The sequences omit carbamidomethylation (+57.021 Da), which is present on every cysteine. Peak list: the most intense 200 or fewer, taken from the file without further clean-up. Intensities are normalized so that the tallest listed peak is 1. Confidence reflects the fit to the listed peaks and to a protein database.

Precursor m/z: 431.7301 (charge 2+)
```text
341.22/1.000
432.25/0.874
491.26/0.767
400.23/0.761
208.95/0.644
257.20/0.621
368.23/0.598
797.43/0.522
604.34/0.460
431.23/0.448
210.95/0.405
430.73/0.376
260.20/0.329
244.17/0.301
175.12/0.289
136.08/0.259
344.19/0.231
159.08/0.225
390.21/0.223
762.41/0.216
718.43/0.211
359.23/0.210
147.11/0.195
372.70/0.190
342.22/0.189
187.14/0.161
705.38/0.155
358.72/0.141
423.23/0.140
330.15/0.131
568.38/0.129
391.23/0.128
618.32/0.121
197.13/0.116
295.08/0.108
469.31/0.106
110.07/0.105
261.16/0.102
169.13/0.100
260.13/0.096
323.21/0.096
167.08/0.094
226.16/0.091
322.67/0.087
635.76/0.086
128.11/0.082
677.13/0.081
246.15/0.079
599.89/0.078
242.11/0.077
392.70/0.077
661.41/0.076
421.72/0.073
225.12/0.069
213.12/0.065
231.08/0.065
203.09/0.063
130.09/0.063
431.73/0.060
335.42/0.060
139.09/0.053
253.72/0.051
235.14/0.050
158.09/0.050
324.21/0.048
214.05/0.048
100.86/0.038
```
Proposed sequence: M[Oxidation]M[Oxidation]VKPPK
Posterior probability: 99%
Alternative assignments: nothing close
Modifications: oxidation on M1 and oxidation on M2
Chemical formula: C37H67N9O10S2
Precursor error: +0.5 ppm
Explained intensity: 18%
Bond coverage: 5 of 6
Precursor neutral mass: 861.446 Da
Stretches of unproven order: none
Peak identities:
| m/z | ion |
|---|---|
| 130.09 | y1-NH3 |
| 147.11 | y1 |
| 226.16 | y2-H2O |
| 231.08 | b2-CH4SO |
| 244.17 | y2 |
| 295.08 | b2 |
| 323.21 | y3-H2O |
| 324.21 | y3-H2O 13C |
| 330.15 | b3-CH4SO |
| 341.22 | y3 |
| 342.22 | y3 13C |
| 469.31 | y4 |
| 568.38 | y5 |

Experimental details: Species of origin: Drosophila melanogaster. The sample: strain: w1118; material: sperm from seminal vesicles; time: 7 days old; medium: cornmeal medium. The protease here was trypsin. Tandem mass spectra were obtained on Q Exactive.